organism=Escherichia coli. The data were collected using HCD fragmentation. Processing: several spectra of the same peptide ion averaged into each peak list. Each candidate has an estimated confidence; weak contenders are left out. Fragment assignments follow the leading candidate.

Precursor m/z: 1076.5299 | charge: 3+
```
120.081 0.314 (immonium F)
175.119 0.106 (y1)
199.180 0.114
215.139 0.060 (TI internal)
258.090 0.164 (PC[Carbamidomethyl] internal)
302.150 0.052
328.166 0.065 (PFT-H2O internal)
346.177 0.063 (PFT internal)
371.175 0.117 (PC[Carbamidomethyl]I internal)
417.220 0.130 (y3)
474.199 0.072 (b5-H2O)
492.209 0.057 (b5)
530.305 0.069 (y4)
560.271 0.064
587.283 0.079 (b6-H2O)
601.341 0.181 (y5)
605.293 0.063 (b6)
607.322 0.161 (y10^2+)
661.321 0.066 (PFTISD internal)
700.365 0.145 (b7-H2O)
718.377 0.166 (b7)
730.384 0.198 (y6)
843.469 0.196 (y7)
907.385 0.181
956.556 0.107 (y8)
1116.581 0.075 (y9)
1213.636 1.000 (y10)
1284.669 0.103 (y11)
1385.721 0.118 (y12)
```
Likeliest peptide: FGTADLLPFTISDMDFATAPC[Carbamidomethyl]IIEALNQR
Probability correct: 99%
PTMs: carbamidomethylation on C21 | Calculated mass: 3226.5679 Da | Matched intensity: 90% | Backbone bonds with an ion: 14 of 28 | Protein match: Protein MalY (malY, P23256) | Order not shown by the fragments: F1-D5, P8-A17, N27-Q28